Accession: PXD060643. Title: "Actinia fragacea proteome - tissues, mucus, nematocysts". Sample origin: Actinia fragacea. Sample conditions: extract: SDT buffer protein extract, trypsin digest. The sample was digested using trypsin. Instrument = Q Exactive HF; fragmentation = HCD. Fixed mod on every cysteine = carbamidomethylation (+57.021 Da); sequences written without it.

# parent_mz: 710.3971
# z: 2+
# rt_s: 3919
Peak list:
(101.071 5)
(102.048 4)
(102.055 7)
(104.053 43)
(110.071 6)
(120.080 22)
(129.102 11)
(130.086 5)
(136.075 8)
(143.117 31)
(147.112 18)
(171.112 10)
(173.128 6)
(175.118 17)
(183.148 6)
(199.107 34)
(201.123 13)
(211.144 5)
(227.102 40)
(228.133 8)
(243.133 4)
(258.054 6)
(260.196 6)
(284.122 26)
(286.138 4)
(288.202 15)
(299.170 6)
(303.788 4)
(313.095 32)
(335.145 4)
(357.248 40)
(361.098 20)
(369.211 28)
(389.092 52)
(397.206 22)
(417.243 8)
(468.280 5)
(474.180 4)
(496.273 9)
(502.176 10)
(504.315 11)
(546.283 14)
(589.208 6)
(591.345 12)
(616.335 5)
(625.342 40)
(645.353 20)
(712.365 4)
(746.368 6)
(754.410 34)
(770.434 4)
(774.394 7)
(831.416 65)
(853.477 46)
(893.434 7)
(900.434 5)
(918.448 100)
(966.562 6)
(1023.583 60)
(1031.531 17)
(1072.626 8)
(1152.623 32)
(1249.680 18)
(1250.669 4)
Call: GIPEGIVYSFPIK (99%)
Modified residues: none
Chemical formula: C69H106N14O18
Precursor error: -0.9 ppm
Explained intensity: 45%
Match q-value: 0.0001
From protein: Malate dehydrogenase (LOC116288374, A0A6P8HEL0)
Residues: 278-290
Precursor neutral mass: 1418.780 Da
Termini: one end was not made by the enzyme
Stretches of unproven order: G1-I2
Peak labels:
102.055 imm. E
120.080 imm. F
129.102 y1-H2O
130.086 y1-NH3
136.075 imm. Y
143.117 a2
147.112 y1
171.112 b2
260.196 y2
284.122 internal PEG
357.248 y3
369.211 a4
397.206 b4
496.273 internal PEGIV
504.315 y4
591.345 y5
616.335 y11-H2O 2+
625.342 y11 2+
754.410 y6
853.477 y7
966.562 y8
1023.583 y9
1152.623 y10
1249.680 y11